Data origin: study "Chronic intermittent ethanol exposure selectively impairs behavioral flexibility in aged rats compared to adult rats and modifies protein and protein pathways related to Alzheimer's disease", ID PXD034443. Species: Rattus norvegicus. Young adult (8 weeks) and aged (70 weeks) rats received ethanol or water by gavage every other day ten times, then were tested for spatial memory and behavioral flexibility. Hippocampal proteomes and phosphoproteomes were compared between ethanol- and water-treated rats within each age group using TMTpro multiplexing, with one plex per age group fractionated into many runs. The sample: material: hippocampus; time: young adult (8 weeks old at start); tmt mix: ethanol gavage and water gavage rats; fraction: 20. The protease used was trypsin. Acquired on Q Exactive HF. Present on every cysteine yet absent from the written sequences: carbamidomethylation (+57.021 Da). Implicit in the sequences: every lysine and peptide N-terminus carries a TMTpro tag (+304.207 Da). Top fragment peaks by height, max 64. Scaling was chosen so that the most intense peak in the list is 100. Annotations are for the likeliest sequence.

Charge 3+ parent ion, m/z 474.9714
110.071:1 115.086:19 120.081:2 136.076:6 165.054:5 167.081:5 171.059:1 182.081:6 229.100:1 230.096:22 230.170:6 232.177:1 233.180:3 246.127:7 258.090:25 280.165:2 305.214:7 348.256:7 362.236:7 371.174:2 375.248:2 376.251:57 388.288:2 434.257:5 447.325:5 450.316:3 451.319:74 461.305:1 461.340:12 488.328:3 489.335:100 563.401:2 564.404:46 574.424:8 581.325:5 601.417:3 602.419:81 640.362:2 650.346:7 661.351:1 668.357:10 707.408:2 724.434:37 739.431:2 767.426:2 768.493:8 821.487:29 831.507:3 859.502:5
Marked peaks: 451.319 (y1) | 564.404 (y2) | 724.434 (y3) | 821.487 (y4) | 376.251 (b1) | 489.335 (b2) | 602.419 (b3) | 859.502 (b5) | 707.408 (y3-17) | 348.256 (a1) | 461.340 (a2) | 574.424 (a3) | 831.507 (a5) | 230.096 (int. PC-28) | 258.090 (int. PC) | 371.174 (int. IPC) | 305.214 (intact tag)
Ranking:
* AIIPCIK, 55%
* AILPCLK, 20%
* AILPCIK, 20%
Leucine and isoleucine cannot be told apart here.
Measured neutral mass: 1421.892 Da